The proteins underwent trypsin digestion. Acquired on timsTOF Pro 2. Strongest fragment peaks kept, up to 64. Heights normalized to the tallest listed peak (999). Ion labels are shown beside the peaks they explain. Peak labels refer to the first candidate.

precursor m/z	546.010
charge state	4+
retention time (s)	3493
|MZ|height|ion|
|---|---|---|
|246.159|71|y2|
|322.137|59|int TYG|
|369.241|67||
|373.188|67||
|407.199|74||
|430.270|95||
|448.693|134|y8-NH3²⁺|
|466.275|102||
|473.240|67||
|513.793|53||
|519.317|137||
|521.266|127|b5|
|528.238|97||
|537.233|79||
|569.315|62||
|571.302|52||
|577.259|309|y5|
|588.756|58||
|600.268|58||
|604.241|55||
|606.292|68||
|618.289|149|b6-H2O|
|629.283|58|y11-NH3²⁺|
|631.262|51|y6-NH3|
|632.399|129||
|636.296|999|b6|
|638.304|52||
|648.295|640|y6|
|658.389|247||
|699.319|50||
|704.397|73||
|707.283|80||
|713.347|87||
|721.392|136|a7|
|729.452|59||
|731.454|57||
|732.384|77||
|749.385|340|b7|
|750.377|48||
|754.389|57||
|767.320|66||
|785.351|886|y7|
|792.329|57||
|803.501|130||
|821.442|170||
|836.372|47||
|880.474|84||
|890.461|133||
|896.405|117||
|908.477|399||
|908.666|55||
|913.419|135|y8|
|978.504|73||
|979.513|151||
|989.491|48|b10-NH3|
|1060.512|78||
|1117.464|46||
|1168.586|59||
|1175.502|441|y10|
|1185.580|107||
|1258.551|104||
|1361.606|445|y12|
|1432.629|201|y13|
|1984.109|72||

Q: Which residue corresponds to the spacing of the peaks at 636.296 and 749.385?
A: The separation is 113.089, consistent with leucine or isoleucine (L/I) at residue mass 113.084.

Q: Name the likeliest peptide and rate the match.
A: KTYGADLASVDFQHASEDAR
P(correct): 0.99
Competing matches: none

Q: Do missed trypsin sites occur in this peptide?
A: 1: after K1.

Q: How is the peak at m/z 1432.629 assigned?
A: Peak at m/z 1432.629, assigned y13: the last 13 residues (ASVDFQHASEDAR), charge 1+.

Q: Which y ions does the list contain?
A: y2, y5, y6, y7, y8, y10, y12 and y13.